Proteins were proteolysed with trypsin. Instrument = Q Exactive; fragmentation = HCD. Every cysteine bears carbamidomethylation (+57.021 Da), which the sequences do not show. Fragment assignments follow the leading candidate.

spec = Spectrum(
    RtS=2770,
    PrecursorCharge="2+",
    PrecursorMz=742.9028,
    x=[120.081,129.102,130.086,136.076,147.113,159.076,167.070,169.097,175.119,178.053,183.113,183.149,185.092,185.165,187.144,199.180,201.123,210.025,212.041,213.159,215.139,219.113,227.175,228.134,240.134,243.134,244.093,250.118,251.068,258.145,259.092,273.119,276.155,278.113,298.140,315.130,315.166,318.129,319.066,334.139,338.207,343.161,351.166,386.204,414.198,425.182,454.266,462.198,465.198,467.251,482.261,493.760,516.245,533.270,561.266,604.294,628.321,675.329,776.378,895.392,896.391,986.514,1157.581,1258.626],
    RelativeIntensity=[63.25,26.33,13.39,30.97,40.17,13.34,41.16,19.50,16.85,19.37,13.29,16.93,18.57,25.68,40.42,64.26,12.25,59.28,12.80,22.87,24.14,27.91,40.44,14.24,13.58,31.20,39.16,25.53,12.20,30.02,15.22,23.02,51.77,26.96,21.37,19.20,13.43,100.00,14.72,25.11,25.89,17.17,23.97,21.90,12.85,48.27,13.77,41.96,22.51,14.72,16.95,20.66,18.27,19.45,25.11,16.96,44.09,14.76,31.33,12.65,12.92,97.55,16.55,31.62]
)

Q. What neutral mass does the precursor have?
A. Mass (neutral) 1483.791 Da, computed as (m/z − 1.00728) × 2.

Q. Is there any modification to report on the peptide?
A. No reportable modification.

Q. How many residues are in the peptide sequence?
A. 14 residues.

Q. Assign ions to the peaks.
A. y1-18 at 129.102, y1-17 at 130.086, y1 at 147.113, a2 at 199.180, b2 at 227.175, y2-17 at 258.145, int. TGN at 273.119, int. LTGN at 386.204, b5-17 at 482.261, y9^2 at 493.760, y5 at 604.294, y6 at 675.329, y7 at 776.378, y9 at 986.514, y11 at 1157.581, y12 at 1258.626

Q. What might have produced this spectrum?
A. ILTGNPITAEEAQK, probability 99%

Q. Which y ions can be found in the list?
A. y1, y5, y6, y7, y9, y11 and y12.

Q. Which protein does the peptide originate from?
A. enoyl-CoA hydratase (PLOB_00043426, A0ABN8PKG0), residues 196 to 209.